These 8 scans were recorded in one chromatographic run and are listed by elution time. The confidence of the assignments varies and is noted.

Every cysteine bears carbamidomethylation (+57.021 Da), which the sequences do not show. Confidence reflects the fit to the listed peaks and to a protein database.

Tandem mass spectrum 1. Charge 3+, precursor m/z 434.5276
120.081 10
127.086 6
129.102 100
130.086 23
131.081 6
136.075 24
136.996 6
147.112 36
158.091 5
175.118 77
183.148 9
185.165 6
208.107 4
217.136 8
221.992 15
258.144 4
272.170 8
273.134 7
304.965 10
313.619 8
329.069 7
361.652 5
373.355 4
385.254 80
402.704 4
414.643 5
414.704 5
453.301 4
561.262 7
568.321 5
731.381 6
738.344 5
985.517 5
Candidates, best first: unknown

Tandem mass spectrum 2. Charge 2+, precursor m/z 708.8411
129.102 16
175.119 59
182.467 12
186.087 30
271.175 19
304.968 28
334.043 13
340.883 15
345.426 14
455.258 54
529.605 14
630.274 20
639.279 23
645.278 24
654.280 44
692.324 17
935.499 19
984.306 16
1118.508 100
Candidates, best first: no confident match

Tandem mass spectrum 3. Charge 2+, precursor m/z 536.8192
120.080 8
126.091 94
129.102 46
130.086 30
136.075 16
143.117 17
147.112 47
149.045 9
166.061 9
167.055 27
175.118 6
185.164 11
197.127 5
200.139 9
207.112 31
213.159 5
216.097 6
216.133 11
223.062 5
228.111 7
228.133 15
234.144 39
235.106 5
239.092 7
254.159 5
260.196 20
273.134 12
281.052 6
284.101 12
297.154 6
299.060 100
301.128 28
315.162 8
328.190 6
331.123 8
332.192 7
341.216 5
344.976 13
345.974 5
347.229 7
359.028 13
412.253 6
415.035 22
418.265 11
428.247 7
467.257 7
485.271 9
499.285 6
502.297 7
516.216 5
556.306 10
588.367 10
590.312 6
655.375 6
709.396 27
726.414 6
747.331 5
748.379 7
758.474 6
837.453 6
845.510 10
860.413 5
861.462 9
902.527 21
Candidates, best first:
#1 KEAVAGLEKK	45%
#2 VVERELISK	10%
More than one sequence is compatible with the scan.
Annotation (best match): {"147.11": "y1", "428.25": "b4", "499.29": "b5", "556.31": "b6", "129.10": "y1-H2O", "130.09": "y1-NH3"}

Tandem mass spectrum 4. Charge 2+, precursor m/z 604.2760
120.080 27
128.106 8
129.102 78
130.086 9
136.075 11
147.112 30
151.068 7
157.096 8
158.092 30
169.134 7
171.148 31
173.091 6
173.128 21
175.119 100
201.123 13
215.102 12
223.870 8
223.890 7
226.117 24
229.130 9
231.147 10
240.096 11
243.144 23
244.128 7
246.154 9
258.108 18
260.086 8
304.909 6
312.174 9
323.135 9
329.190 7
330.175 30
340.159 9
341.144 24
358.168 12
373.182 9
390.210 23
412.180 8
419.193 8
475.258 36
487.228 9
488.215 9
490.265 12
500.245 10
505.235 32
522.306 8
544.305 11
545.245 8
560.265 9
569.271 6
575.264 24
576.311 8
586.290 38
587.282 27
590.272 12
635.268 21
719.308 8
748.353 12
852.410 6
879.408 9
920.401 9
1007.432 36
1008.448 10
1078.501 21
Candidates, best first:
#1 VTSGDLYCHR	85%
Formula: C50H78N16O17S; Protein: Protein-lysine N-methyltransferase SMYD4 (Smyd4, Q8BTK5)
Annotation: {"175.12": "y1", "312.17": "y2", "635.27": "y4", "748.35": "y5", "920.40": "y7", "1007.43": "y8", "201.12": "b2", "158.09": "y1-NH3", "173.13": "a2", "260.09": "internal-SGD", "136.08": "Imm-Y"}

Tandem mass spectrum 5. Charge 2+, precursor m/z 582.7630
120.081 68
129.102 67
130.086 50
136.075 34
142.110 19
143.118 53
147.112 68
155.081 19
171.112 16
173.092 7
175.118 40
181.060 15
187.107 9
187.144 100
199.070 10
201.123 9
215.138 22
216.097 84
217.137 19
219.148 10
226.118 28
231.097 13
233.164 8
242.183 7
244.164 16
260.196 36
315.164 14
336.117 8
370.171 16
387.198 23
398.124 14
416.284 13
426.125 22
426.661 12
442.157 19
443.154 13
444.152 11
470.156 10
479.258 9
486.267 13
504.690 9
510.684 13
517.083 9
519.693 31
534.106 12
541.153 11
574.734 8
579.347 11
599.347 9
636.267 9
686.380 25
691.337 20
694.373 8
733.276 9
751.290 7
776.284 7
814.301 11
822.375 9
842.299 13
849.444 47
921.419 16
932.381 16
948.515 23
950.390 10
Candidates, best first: no confident match

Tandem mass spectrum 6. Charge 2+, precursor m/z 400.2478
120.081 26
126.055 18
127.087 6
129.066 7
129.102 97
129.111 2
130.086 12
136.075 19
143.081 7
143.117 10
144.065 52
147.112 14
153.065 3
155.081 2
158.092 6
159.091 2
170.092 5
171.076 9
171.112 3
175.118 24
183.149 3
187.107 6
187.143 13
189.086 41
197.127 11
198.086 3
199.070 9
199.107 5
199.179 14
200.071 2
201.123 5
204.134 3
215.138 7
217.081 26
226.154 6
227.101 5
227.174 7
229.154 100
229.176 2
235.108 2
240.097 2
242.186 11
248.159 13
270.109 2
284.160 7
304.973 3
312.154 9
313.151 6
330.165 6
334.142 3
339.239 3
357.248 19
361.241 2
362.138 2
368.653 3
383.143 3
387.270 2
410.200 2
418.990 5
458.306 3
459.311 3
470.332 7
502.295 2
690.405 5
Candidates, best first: not identified

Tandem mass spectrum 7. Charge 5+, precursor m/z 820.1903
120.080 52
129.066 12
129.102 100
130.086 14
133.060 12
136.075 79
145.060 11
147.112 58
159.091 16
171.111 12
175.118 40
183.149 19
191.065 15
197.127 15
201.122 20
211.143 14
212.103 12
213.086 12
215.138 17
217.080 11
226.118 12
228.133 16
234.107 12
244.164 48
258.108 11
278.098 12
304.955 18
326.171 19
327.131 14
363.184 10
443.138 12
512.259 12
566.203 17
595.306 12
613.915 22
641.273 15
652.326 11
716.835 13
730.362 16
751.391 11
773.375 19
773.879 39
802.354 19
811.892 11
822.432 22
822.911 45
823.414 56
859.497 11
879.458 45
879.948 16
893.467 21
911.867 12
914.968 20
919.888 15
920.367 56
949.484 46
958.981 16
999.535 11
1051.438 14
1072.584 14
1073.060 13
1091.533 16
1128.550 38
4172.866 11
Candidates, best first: unknown

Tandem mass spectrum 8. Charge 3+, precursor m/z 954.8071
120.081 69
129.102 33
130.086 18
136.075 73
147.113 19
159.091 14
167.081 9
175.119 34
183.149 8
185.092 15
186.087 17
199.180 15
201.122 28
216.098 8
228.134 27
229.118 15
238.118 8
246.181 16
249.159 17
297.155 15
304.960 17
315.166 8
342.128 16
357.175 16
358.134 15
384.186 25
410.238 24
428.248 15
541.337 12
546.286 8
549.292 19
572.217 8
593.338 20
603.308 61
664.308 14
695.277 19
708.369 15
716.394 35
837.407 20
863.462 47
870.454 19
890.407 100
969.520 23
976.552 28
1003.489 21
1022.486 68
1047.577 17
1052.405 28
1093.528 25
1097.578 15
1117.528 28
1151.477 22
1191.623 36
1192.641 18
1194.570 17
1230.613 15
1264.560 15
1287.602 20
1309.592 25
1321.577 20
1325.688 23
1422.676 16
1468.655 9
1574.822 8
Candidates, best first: no confident match

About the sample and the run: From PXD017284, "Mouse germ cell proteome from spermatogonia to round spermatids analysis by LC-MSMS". Origin (species): Mus musculus. Lysis in urea/thiourea/SDS buffer, DTT reduction, IAM alkylation, trypsin digestion; high-pH reversed-phase fractionation into five fractions; Ultimate 3000 nanoLC with Q Exactive HF data-dependent MS/MS. Experimental condition: material: male germ cells; fraction: fraction 2. Proteins were subjected to digestion with trypsin. Acquired on Q Exactive HF with HCD.